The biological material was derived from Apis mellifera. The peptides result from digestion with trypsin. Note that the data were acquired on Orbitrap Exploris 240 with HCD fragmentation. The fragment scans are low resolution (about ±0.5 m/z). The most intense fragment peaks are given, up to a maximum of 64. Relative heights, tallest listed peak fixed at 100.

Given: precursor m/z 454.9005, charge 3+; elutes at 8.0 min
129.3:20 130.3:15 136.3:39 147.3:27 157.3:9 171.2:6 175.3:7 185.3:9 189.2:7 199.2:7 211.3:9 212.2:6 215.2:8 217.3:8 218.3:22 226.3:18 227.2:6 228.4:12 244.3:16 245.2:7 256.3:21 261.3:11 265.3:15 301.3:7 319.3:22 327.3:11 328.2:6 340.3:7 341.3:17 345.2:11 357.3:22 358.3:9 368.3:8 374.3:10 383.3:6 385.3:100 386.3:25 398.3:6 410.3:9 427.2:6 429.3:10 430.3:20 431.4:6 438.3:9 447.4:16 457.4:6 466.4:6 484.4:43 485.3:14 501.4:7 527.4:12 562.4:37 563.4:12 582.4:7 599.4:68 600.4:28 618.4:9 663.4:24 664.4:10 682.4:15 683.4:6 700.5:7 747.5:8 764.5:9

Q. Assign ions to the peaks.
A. 147.3: y1, 218.3: y2, 319.3: y3, 447.4: y4, 562.4: y5, 663.4: y6, 764.5: y7, 256.3: b2, 385.3: b3, 484.4: b4, 599.4: b5, 700.5: b6, 301.3: y3-H2O, 429.3: y4-H2O, 430.3: y4-NH3, 747.5: y7-NH3, 368.3: b3-NH3, 466.4: b4-H2O, 582.4: b5-NH3, 228.4: a2, 357.3: a3, 386.3: b3 M+1, 485.3: b4 M+1, 563.4: y5 M+1, 600.4: b5 M+1, 664.4: y6 M+1

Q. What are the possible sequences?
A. RVEVDTTDQTAK [very strong, 99%]